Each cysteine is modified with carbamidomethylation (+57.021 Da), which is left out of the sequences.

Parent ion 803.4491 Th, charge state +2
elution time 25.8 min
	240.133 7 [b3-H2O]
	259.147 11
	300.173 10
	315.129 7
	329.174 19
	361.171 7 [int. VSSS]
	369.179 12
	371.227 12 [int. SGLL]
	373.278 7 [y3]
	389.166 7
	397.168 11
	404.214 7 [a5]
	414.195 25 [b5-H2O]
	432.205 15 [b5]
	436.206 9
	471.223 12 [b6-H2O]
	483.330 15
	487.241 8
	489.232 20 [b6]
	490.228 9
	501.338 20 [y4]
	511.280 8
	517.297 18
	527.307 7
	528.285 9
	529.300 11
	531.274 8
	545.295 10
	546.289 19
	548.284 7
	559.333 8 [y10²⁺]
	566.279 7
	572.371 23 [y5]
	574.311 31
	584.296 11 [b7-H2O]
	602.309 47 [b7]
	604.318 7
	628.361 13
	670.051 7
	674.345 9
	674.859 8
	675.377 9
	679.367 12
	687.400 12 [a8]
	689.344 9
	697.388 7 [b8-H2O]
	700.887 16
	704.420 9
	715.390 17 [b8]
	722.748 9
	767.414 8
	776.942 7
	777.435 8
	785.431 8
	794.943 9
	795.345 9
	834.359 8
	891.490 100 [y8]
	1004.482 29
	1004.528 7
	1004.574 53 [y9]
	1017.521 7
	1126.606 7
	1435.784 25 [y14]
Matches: {"AVSSSGLLSTMAQLIK": "confident, 99%"}
Modifications: none | Elemental formula: C69H124N18O23S | Theoretical neutral mass: 1604.8807 Da | Explained intensity: 48% | Backbone bonds with an ion: 8 of 15 | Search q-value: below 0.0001 | Stretches of unproven order: A1-V2, S9-M11, L14-K16

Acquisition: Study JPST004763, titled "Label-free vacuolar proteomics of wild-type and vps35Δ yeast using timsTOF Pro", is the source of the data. The material is from Saccharomyces cerevisiae. Sample details: strain: BY4741; material: isolated vacuoles; genotype: vps35 deletion; time: stationary phase. Protein digestion was performed with trypsin. The peptides were measured on timsTOF Pro.